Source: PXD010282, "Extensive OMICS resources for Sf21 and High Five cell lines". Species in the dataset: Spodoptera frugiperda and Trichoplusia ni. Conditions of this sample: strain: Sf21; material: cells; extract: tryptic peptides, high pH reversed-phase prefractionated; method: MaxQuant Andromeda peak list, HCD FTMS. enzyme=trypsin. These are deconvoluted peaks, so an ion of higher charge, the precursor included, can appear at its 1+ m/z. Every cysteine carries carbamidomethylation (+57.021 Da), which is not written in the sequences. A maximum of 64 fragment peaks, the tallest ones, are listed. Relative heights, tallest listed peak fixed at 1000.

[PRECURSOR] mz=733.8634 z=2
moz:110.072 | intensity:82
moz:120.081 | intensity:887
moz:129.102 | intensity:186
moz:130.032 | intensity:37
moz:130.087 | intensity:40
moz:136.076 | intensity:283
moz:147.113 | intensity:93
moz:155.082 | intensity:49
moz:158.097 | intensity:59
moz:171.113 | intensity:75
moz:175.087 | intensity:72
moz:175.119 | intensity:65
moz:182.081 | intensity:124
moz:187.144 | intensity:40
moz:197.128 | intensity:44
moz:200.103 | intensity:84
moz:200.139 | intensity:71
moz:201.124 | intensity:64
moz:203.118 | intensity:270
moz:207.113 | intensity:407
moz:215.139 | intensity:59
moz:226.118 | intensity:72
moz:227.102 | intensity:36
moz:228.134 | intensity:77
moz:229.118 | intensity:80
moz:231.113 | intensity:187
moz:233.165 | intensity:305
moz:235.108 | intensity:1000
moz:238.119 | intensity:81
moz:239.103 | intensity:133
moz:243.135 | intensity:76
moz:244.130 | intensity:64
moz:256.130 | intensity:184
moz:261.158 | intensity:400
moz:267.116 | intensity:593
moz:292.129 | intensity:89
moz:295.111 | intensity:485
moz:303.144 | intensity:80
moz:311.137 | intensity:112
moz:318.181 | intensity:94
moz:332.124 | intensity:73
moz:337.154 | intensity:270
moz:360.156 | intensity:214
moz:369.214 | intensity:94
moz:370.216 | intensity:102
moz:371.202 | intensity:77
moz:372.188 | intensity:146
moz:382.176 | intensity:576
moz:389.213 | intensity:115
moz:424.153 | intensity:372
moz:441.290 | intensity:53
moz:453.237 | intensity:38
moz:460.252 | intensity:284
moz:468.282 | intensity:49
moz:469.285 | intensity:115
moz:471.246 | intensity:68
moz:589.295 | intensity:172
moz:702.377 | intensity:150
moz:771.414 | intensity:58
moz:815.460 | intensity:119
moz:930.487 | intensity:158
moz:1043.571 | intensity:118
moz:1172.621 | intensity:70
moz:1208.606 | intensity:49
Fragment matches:
y1	147.113
y2	261.158
y3	389.213
y4	460.252
y5	589.295
y6	702.377
y7	815.460
y8	930.487
y9	1043.571
y10	1172.621
b2	295.111
b3	424.153
y1-H2O	129.102
y1-NH3	130.087
y2-NH3	244.130
y3-H2O	371.202
y3-NH3	372.188
b2-CH4SO	231.113
b3-CH4SO	360.156
a2	267.116
int(ELDL)	471.246
imm(F)	120.081
Best hit: M[Oxidation]FELDLLEAQNK
Posterior probability: 0.99
PTMs: oxidation on M1; Molecular formula: C64H103N15O22S; Calculated mass: 1465.7123 Da; Precursor mass error: -0.0 ppm; Cleavages seen: 10 of 11